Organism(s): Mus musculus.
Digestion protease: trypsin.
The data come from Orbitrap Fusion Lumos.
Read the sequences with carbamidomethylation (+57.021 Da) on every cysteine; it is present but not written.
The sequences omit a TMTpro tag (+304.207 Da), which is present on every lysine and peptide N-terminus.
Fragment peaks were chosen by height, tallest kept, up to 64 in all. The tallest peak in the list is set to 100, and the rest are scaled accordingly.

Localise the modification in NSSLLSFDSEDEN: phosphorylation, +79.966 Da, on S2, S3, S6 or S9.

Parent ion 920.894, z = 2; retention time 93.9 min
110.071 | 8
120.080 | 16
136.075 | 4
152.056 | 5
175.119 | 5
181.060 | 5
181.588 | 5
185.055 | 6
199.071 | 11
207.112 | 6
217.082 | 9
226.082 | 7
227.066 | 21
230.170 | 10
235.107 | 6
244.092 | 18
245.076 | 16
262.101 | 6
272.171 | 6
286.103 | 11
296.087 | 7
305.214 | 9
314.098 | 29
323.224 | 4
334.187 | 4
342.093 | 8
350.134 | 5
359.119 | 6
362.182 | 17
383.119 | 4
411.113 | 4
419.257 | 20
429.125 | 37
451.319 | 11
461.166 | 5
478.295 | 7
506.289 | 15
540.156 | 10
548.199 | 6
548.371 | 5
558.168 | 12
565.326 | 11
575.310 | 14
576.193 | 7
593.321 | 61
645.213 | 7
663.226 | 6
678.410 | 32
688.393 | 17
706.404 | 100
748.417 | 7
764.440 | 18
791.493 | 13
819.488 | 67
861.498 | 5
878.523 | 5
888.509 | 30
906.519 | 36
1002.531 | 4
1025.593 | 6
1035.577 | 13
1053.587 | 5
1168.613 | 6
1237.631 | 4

With the modification on S9 there is a fit to b6 at 906.519, b7 at 1053.587 and b8 at 1168.613; with it on S6 there is not. The ion evidence from b3 at 593.321, b4 at 706.404 and b5 at 819.488 matches a modified S9 and not a modification on S3. Fits S9, not S2: b3 at 593.321, b4 at 706.404 and b5 at 819.488. NSSLLSFDS(ph)EDEN, with S9 as the site.

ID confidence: very strong, 99%
Ions assigned:
262.101  y2 +EN
419.257  b1 +N
506.289  b2 +S
593.321  b3 +S
706.404  b4 +L
819.488  b5 +L
906.519  b6 +S
1053.587  b7 +F
1168.613  b8 +D
244.092  y2-H2O
245.076  y2-NH3
359.119  y3-H2O
575.310  b3-H2O
688.393  b4-H2O
888.509  b6-H2O
1035.577  b7-H2O
1237.631  b9-H3PO4
478.295  a2
565.326  a3
678.410  a4
791.493  a5
878.523  a6
1025.593  a7
207.112  int. SF-CO
235.107  int. SF
350.134  int. SFD
120.080  F immonium
305.214  intact tag